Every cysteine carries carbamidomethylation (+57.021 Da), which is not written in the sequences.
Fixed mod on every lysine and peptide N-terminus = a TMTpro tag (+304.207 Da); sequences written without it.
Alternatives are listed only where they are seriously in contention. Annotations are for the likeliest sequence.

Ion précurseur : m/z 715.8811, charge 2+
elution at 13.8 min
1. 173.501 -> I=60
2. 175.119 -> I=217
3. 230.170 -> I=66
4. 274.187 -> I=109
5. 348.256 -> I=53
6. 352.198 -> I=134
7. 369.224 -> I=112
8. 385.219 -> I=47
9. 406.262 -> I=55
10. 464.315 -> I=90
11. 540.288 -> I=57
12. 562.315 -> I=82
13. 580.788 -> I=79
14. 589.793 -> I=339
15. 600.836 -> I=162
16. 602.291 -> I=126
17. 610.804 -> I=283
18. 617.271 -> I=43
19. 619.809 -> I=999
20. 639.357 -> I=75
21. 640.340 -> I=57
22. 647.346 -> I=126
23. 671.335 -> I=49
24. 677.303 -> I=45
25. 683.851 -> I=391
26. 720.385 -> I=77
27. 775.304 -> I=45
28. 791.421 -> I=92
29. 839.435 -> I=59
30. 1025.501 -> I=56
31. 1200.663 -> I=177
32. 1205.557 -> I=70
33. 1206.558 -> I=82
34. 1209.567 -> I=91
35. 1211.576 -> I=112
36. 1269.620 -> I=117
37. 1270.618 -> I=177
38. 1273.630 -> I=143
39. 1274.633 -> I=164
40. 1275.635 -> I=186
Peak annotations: 175.119 is y1; 352.198 is y3-NH3; 369.224 is y3; 406.262 is b1; 640.340 is y6; 720.385 is b4; 791.421 is b5; 839.435 is y8; 1025.501 is y10
Call: TGEQAPSSPPR
Probability correct: 0.99
Runners-up: -
Mods: only the fixed ones
Explained intensity: 16%
Bond coverage: 6 of 10
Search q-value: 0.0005
Neutral mass: 1429.748 Da
Residues whose order the peaks leave open: G2-E3, P6-S8

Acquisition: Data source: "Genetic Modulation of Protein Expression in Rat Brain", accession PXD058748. This one is from Rattus norvegicus. The sample: material: whole brain. Protease used: trypsin. Instrument: Orbitrap Fusion; fragmentation: HCD.